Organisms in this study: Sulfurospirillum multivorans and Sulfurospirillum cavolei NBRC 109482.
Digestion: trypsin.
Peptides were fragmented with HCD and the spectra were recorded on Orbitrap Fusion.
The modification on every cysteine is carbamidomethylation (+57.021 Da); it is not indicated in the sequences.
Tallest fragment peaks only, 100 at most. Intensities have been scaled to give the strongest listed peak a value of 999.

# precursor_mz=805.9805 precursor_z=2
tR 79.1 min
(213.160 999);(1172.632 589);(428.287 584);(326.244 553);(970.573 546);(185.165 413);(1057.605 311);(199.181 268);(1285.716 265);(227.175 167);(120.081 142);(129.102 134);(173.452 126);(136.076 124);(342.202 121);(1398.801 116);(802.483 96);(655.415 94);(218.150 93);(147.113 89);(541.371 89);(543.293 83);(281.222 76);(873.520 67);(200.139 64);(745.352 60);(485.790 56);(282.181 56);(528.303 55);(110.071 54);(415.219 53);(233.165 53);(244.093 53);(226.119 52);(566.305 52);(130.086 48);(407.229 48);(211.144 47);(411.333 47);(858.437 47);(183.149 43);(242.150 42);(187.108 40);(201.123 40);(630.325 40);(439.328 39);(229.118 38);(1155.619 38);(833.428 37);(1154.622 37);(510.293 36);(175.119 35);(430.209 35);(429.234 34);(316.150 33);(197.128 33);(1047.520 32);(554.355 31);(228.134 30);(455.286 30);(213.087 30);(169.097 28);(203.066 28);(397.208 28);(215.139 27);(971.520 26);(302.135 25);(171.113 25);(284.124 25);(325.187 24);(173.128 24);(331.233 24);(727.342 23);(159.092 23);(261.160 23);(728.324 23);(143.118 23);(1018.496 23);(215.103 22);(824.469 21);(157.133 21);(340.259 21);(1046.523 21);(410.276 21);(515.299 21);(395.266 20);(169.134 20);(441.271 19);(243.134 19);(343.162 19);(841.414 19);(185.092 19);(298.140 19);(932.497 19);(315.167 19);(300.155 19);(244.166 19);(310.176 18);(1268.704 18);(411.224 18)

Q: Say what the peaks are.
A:
y1 +K: 147.113
y2 +A: 218.150
y3 +L: 331.233
y4 +P: 428.287
y5 +L: 541.371
y6 +N: 655.415
y7 +F: 802.483
y8 +A: 873.520
y9 +P: 970.573
y9^2: 485.790
y10 +S: 1057.605
y11 +D: 1172.632
y12 +I: 1285.716
y13 +L: 1398.801
b2 +VL: 213.160
b3 +L: 326.244
b4 +I: 439.328
b5 +D: 554.355
y1-H2O: 129.102
y1-NH3: 130.086
y2-H2O: 200.139
y2-NH3: 201.123
y4-H2O: 410.276
y11-H2O: 1154.622
a2: 185.165
a4: 411.333
int(PA): 169.097
int(LP-CO): 183.149
int(SP): 185.092
int(LL-CO): 199.181
int(DS): 203.066
int(LP): 211.144
int(LL): 227.175
int(NL): 228.134
int(ID): 229.118
int(PLA): 282.181
int(IDS-H2O): 298.140
int(IDS): 316.150
int(NLP): 325.187
int(LLI): 340.259
int(LID): 342.202
int(LPLA): 395.266
int(LIDS): 429.234
int(PAFN): 430.209
int(LLID): 455.286
int(PAFNL): 543.293
imm F: 120.081
y11-H2O iso1: 1155.619

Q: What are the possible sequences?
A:
#1 VLLIDSPAFNLPLAK (firm, 99%)

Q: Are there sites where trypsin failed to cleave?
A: No site was missed.

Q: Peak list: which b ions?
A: b2, b3, b4 and b5.